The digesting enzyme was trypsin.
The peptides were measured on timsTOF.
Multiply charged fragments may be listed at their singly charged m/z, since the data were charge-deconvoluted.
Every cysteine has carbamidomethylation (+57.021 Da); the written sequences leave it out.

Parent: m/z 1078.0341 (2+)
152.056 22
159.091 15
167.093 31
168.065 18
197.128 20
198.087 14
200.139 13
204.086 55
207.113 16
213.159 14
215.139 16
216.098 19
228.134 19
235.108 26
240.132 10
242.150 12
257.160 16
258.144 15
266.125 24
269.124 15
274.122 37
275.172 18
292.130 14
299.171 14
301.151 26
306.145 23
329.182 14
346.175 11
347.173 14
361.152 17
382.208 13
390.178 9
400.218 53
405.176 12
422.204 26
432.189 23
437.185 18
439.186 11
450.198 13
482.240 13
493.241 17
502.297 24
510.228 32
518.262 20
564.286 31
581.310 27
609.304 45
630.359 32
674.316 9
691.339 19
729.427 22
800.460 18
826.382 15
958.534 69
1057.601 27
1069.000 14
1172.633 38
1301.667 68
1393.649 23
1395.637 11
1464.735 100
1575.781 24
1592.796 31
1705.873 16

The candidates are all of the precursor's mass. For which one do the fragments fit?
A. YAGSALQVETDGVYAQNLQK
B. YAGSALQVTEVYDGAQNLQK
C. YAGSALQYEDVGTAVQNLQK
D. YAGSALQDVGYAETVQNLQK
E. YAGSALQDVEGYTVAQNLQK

Answer: C
b and y ions with a match: 10 for A, 10 for B, 16 for C, 11 for D and 11 for E.

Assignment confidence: 99%
Annotation:
| m/z | ion |
|---|---|
| 198.087 | int(AGS-H2O) |
| 200.139 | int(VQ-CO) |
| 207.113 | a2 |
| 216.098 | int(AGS) |
| 228.134 | int(VQ) |
| 235.108 | b2 |
| 242.150 | int(LQ) |
| 257.160 | y2-H2O |
| 258.144 | y2-NH3 |
| 274.122 | b3-H2O |
| 275.172 | y2 |
| 292.130 | b3 |
| 299.171 | int(AVQ) |
| 329.182 | int(GSAL) |
| 361.152 | b4-H2O |
| 400.218 | int(SALQ) |
| 422.204 | a5 |
| 432.189 | b5-H2O |
| 450.198 | b5 |
| 502.297 | y4 |
| 630.359 | y5 |
| 674.316 | b7-NH3 |
| 691.339 | b7 |
| 729.427 | y6 |
| 800.460 | y7 |
| 958.534 | y9 |
| 1057.601 | y10 |
| 1172.633 | y11 |
| 1301.667 | y12 |
| 1464.735 | y13 |
| 1575.781 | y14-NH3 |
| 1592.796 | y14 |
| 1705.873 | y15 |